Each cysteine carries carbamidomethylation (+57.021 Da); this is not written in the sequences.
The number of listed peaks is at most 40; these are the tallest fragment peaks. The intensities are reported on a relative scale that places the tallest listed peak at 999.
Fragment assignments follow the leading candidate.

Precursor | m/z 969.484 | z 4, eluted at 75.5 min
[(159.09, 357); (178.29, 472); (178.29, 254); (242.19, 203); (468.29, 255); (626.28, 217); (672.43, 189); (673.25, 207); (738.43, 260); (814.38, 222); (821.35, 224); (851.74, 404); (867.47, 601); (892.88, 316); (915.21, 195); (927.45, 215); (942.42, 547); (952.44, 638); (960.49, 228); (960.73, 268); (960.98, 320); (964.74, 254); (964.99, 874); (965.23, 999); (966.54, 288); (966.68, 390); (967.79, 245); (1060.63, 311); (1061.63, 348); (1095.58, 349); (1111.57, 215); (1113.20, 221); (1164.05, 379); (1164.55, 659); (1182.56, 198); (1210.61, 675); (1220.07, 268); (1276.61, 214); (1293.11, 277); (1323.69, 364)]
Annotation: 965.23 precursor-NH3^4, 964.99 precursor-H2O^4, 1210.61 y(11), 867.47 y(8), 942.42 b(16)^2, 1323.69 y(12), 159.09 W immonium, 1095.58 y(10), 892.88 b(15)^2, 966.54 y(9), 1220.07 b(21)^2, 738.43 y(7), 468.29 y(4), 821.35 b(14)^2, 626.28 b(11)^2, 927.45 b(24)^3, 1276.61 b(22)^2, 673.25 b(6), 242.19 y(2)-H2O
Suggested sequence: MSMGHEVVGHWFNEE[Methyl]VKENLALLDEVEQAAHALK (prob. 0.35)

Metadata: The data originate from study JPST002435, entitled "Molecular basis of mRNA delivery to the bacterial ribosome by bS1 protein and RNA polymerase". The material is from Escherichia coli. The sample: fraction: peptide SEC fraction 5. Protein cleavage by trypsin. Peptides were fragmented with HCD and the spectra were recorded on Orbitrap Fusion Lumos.